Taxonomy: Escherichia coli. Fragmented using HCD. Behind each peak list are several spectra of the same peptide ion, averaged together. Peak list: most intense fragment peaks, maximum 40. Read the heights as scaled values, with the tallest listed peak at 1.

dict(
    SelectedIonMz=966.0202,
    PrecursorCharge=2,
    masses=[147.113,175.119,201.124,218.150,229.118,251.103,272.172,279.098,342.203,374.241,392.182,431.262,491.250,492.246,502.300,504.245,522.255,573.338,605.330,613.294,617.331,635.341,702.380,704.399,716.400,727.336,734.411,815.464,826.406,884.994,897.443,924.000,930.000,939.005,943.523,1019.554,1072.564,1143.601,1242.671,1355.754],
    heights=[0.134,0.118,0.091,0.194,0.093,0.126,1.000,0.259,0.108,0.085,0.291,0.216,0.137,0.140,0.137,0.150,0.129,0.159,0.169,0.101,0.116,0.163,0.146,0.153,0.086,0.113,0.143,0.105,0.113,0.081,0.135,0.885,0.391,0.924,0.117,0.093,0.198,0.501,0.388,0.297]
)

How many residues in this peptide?
Length: 18 residues.

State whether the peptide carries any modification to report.
Yep: a hexose on K4.

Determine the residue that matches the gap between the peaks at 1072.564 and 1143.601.
They sit 71.037 apart, and that matches alanine (A) (residue mass 71.037).

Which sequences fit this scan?
DLGK(+162.05)LVAEQIEAAGGVAK
Confidence in the match: secure, 99%
Alternative assignments: n/a

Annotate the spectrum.
1143.601: y_12, 1242.671: y_13, 1355.754: y_14, 431.262: y_5, 1072.564: y_11, 218.150: y_2, 573.338: y_7, 702.380: y_8, 502.300: y_6, 147.113: y_1, 943.523: y_10, 815.464: y_9, 229.118: b_2, 201.124: a_2, 374.241: y_4